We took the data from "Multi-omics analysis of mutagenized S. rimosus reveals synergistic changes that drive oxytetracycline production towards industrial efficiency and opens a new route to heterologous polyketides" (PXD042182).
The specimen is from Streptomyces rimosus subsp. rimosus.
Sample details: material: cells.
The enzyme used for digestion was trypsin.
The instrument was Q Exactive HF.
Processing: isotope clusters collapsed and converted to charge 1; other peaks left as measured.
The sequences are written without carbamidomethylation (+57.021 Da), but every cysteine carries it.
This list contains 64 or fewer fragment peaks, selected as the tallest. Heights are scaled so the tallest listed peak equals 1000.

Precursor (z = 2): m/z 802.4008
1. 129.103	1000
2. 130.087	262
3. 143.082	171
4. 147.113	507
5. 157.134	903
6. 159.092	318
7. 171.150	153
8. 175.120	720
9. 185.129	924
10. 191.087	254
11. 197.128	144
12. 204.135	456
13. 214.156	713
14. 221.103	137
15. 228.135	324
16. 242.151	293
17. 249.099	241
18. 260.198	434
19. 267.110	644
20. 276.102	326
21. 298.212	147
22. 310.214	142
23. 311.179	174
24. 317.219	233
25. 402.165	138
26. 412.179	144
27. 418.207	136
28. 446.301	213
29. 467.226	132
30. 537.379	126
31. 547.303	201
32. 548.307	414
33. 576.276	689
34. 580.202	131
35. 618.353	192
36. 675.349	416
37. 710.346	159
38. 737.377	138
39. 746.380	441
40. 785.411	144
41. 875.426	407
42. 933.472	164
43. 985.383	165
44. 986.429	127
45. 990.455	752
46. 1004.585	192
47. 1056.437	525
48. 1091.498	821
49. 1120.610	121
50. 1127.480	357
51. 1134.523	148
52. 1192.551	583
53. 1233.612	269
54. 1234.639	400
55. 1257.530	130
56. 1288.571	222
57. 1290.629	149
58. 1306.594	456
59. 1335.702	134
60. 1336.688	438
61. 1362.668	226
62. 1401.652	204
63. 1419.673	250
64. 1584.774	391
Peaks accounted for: 157.134 -> a2+, 175.120 -> y1+, 185.129 -> b2+, 298.212 -> b3+, 418.207 -> y4+, 576.276 -> y6+, 675.349 -> y7+, 710.346 -> y14++, 746.380 -> y8+, 875.426 -> y9+, 990.455 -> y10+, 1091.498 -> y11+, 1192.551 -> y12+, 1288.571 -> y13-H2O+, 1306.594 -> y13+, 1401.652 -> y14-H2O+, 1419.673 -> y14+
Interpretation: ALLNTTDEAVSAAGDR (almost certain, 99%)
Elemental formula: C65H110N20O27; Monoisotopic mass: 1602.7849 Da; Bonds covered: 11 of 15; Species: Streptomyces rimosus; Measured neutral mass: 1602.787 Da; Stretches of unproven order: A1-L2, S11-A12, A13-D15